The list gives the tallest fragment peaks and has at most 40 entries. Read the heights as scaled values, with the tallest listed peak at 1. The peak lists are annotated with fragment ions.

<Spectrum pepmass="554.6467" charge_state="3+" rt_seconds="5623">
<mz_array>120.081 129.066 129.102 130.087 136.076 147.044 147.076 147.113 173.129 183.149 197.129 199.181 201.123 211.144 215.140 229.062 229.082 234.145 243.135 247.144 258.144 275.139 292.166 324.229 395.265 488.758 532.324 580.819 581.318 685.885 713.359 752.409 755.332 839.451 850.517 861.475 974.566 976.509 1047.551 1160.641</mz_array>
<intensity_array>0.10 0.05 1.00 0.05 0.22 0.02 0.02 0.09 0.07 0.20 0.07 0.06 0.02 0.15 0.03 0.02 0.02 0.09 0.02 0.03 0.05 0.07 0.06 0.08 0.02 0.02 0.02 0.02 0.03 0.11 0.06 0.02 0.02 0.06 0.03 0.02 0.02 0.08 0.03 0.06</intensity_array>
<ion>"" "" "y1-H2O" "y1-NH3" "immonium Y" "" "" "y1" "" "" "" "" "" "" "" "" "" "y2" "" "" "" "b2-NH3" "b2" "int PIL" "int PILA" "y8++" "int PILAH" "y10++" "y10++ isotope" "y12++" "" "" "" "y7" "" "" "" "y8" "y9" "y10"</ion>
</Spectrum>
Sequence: YKPILAHSIELYSK
Confidence: high
Modifications: none | Elemental formula: C79H124N18O21 | Precursor error: -0.3 ppm | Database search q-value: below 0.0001

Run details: Sample source (organism): Caenorhabditis elegans. Sample details: material: whole animals, neuronal proteins labelled by TurboID; genotype: pan-neuronal pkc-1(A160E) gain of function; pan-neuronal TurboID; time: young adult; extract: streptavidin-enriched proteins, total peptides. Digest: trypsin. Mass spectrometer: Q Exactive HF. Fragmentation method: HCD.